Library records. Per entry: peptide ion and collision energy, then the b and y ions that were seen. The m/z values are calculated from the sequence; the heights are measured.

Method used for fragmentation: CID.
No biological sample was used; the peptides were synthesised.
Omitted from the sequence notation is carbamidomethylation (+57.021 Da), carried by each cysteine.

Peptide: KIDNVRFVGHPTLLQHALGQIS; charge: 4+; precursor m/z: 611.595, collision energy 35
219.134|98 = y2+,
236.132|3 = b4++,
242.186|17 = b2+,
285.666|5 = b5++,
347.193|18 = y3+,
357.213|31 = b3+,
363.201|9 = y7++,
363.716|9 = b6++,
389.552|20 = b10+++,
404.214|52 = y4+,
427.230|13 = y8++,
437.251|15 = b7++,
455.586|118 = b12+++,
471.256|17 = b4+,
472.265|19 = y13+++,
483.772|56 = y9++,
491.272|12 = y14+++,
493.281|67 = b13+++,
515.296|27 = b9++,
517.298|48 = y5+,
524.295|32 = y15+++,
530.975|158 = b14+++,
570.325|247 = b5+,
583.825|522 = b10++,
588.335|72 = y6+,
590.838|47 = y11++,
625.351|14 = y17+++,
632.352|18 = b11++,
639.364|243 = y12++,
658.374|27 = y18+++,
680.722|1000 = b18+++,
682.875|78 = b12++,
696.388|76 = y19+++,
725.394|45 = y7+,
726.426|27 = b6+,
734.731|145 = y20+++,
736.404|448 = y14++,
739.417|42 = b13++,
772.425|530 = y21+++,
795.959|66 = b14++,
853.453|82 = y8+,
859.473|13 = y16++,
859.989|147 = b15++,
873.494|19 = b7+,
928.518|34 = b16++,
937.523|4 = y17++,
964.037|50 = b17++,
966.537|43 = y9+,
972.562|9 = b8+,
1020.579|41 = b18++,
1029.584|12 = b9+,
1044.079|3 = y19++,
1049.089|63 = b19++,
1079.621|38 = y10+,
1113.119|79 = b20++,
1158.135|1 = y21++,
1166.643|18 = b10+,
1169.661|2 = b21++,
1180.668|2 = y11+,
1263.696|1 = b11+,
1277.721|2 = y12+,
1471.802|1 = y14+

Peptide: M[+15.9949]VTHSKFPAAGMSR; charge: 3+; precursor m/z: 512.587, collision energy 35
175.119|95 = y1+,
197.099|30 = y3++,
243.112|63 = b4++,
247.111|109 = b2+,
261.129|61 = y5++,
262.151|54 = y2+,
345.174|1000 = y7++,
348.159|62 = b3+,
350.676|85 = b6++,
393.191|90 = y3+,
418.708|591 = y8++,
424.210|415 = b7++,
450.213|514 = y4+,
472.737|293 = b8++,
485.218|578 = b4+,
508.255|9 = b9++,
521.250|561 = y5+,
526.271|128 = y10++,
543.774|291 = b10++,
572.250|158 = b5+,
572.284|158 = b11++,
592.287|444 = y6+,
594.801|263 = y11++,
637.805|312 = b12++,
645.325|542 = y12++,
681.321|142 = b13++,
689.340|625 = y7+,
700.345|368 = b6+,
836.408|114 = y8+,
847.413|254 = b7+,
944.466|19 = b8+,
964.503|18 = y9+,
1015.503|3 = b9+,
1051.535|14 = y10+,
1188.594|3 = y11+

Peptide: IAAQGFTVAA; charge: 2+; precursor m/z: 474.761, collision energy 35
161.092|13 = y2+,
185.128|38 = b2+,
256.166|8 = b3+,
260.160|223 = y3+,
361.208|580 = y4+,
384.224|19 = b4+,
441.246|87 = b5+,
508.277|160 = y5+,
565.298|29 = y6+,
588.314|561 = b6+,
689.362|571 = b7+,
693.357|6 = y7+,
764.394|179 = y8+,
788.430|17 = b8+,
835.431|8 = y9+,
859.467|1000 = b9+

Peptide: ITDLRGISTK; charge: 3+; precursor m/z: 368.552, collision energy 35
147.113|4 = y1+,
215.139|67 = b2+,
248.160|1 = y2+,
253.153|1 = y5++,
300.179|7 = b5++,
328.690|2 = b6++,
330.166|62 = b3+,
331.203|16 = y6++,
335.193|8 = y3+,
385.232|3 = b7++,
387.745|496 = y7++,
428.748|2 = b8++,
443.250|2 = b4+,
445.259|696 = y8++,
448.277|1 = y4+,
479.272|5 = b9++,
495.783|1000 = y9++,
505.298|6 = y5+,
599.351|1 = b5+,
656.373|1 = b6+,
661.399|1 = y6+,
769.457|1 = b7+,
774.483|1 = y7+,
856.489|1 = b8+